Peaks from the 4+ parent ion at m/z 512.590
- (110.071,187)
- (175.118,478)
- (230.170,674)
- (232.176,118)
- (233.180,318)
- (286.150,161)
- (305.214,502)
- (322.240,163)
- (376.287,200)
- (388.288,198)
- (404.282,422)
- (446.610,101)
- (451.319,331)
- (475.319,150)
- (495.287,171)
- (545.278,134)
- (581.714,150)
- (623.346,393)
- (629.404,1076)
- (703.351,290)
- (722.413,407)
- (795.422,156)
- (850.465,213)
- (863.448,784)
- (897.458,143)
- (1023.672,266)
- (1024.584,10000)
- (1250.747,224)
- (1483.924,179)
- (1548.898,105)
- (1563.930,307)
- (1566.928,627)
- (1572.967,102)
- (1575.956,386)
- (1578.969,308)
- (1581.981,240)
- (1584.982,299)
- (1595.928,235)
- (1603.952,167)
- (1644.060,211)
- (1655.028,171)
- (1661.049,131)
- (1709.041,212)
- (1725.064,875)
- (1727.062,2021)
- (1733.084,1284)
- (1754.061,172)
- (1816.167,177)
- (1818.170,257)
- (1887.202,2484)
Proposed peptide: (tmtpro)-VAK(tmtpro)QEK(tmtpro)K(tmtpro)
Posterior probability: 90%
Mods: a TMTpro tag on the N-terminus, a TMTpro tag on K3, a TMTpro tag on K6 and a TMTpro tag on K7
Molecular formula: C68[13C]28H167N15[15N]8O23
Calculated mass: 2046.3307 Da
Intensity explained: 6%
Bond coverage: 3 of 6
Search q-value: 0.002
Taxon: Mus musculus
Measured neutral mass: 2046.331 Da
Interpreted peaks:
m/z 451.319: y1 +K(tmtpro)
m/z 1644.060: y6
m/z 404.282: b1 +(tmtpro)-V
m/z 475.319: b2 +A
m/z 376.287: a1
m/z 305.214: cleaved tag

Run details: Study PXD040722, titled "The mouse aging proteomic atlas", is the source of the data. The sample analysed here came from Mus musculus. Recorded for this sample: strain: C57BL/6J; genotype: wild type; mixed in run: ages 6, 15, 24 and 30 months. The sample was digested using trypsin. Measured on Orbitrap Fusion Lumos.